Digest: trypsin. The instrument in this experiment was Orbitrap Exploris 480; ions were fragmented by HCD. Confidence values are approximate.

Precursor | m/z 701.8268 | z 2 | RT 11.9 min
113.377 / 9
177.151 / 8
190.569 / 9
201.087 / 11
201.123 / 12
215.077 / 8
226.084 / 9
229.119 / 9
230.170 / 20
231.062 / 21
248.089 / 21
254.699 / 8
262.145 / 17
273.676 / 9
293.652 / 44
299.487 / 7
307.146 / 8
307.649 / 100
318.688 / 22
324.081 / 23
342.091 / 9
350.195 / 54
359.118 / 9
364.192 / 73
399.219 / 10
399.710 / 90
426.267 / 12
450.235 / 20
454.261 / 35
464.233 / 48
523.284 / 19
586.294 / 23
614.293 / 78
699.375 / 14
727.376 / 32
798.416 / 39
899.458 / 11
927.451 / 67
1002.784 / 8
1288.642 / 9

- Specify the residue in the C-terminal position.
  It is aspartate (D).

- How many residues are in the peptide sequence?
  10 amino acid residues.

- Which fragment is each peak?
  m/z 248.089: y(2)+ +ND
m/z 454.261: b(2)+ +[TMT6plex]-SH
m/z 614.293: b(3)+ +C[Carbamidomethyl]
m/z 727.376: b(4)+ +I
m/z 798.416: b(5)+ +A
m/z 399.710: b(5)++
m/z 927.451: b(6)+ +E
m/z 464.233: b(6)++
m/z 231.062: y(2)-NH3+
m/z 359.118: y(3)-H2O+
m/z 426.267: a(2)+
m/z 586.294: a(3)+
m/z 899.458: a(6)+
m/z 201.087: AE internal
m/z 201.123: EV-CO internal
m/z 229.119: EV internal
m/z 230.170: cleaved tag

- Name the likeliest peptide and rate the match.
  [TMT6plex]-SHC[Carbamidomethyl]IAEVEND
Conf.: confident, 99%

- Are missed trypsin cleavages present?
  No missed cleavages.

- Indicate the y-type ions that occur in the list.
  y2.

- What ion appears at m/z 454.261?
  Identity of m/z 454.261: b(2)+ - the first 2 residues (SH), charge 1+.

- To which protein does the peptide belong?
  Albumin (ALB, P02768), residues 311 to 320.